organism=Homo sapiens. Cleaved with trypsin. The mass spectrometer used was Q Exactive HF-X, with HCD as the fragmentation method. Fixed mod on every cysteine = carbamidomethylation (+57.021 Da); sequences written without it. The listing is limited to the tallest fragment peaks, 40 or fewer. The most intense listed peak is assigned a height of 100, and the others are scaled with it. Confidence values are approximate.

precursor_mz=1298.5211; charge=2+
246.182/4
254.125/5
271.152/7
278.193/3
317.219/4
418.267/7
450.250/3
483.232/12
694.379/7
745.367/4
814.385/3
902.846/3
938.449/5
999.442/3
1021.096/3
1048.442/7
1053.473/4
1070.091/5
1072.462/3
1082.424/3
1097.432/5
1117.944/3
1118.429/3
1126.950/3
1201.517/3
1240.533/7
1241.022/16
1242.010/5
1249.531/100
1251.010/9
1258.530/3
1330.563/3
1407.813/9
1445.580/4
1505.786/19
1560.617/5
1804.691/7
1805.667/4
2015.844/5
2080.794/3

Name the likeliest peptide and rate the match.
NRPDYVS[Phospho]EEEEDDEDFETAVK [confident]

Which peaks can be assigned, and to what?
{"y_2+": 246.18, "y_3+": 317.22, "y_4+": 418.27, "y_6+": 694.38, "y_8+": 938.45, "y_9+": 1053.47, "b_2+": 271.15, "b_4+": 483.23, "b_6+": 745.37, "y_17-H3PO4+": 2015.84, "b_2-NH3+": 254.13, "b_7-H3PO4+": 814.39, "b_10-H3PO4+": 1201.52, "b_11-H3PO4+": 1330.56, "b_12-H3PO4+": 1445.58, "b_13-H3PO4+": 1560.62, "b_15-H3PO4+": 1804.69, "b_15-H3PO4++": 902.85, "b_17-H3PO4+": 2080.79, "b_19-H3PO4++": 1126.95, "precursor-H3PO4++": 1249.53}

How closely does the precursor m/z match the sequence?
Since the calculated m/z is 1298.5160, the error works out to +4.0 ppm.

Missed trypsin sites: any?
Missed sites: 0.

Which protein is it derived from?
E3 SUMO-protein ligase RanBP2 (RANBP2, P49792), residues 2662 to 2682.